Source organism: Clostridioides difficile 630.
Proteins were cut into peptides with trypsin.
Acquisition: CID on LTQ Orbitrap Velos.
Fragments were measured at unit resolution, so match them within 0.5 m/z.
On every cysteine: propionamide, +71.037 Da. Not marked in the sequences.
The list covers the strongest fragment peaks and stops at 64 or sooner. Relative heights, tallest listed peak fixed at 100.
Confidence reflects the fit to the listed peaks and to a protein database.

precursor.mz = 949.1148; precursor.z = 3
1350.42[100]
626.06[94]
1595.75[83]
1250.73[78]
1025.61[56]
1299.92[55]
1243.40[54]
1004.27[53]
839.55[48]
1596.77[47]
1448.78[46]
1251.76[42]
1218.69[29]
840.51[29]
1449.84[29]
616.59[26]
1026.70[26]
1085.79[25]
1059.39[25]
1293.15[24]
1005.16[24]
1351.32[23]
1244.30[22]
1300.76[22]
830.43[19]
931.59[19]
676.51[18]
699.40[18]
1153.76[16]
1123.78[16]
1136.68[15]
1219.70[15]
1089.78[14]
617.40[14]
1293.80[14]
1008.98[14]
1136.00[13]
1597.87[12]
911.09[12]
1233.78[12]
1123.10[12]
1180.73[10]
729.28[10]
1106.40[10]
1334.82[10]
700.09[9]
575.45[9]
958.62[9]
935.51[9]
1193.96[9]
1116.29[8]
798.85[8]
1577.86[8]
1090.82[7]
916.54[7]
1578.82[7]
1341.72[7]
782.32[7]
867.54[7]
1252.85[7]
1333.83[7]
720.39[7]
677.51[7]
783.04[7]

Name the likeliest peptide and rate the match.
{"(pyro)-QFVEEITKMEDDFPQWYTDVITK": 0.99}

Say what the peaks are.
575.45 y5 | 626.06 y10 2+ | 676.51 y6 | 677.51 y6 13C | 699.40 y11 2+ | 830.43 b7 or y20 3+ | 839.55 y7 | 840.51 y7 13C | 911.09 b15 2+ | 935.51 y15-H2O 2+ | 958.62 b8 | 1004.27 b16 2+ | 1025.61 y8 | 1026.70 y8 13C | 1059.39 y17 2+ | 1085.79 b17 2+ | 1136.00 b18 2+ | 1153.76 y9 | 1193.96 b19 2+ | 1218.69 b10 | 1219.70 b10 13C | 1243.40 b20 2+ | 1250.73 y10 | 1251.76 y10 13C | 1299.92 b21 2+ | 1333.83 b11 | 1350.42 b22 2+ | 1448.78 b12 | 1449.84 b12 13C | 1577.86 b13-H2O | 1578.82 b13-H2O 13C | 1595.75 b13 | 1596.77 b13 13C

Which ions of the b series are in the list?
b8, b10, b11, b12, b13, b15, b16, b17, b18, b19, b20, b21 and b22.

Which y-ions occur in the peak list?
y5, y6, y7, y8, y9, y10, y11 and y17.

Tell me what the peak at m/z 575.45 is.
The ion y5 accounts for m/z 575.45: the last 5 residues (DVITK), charge 1+.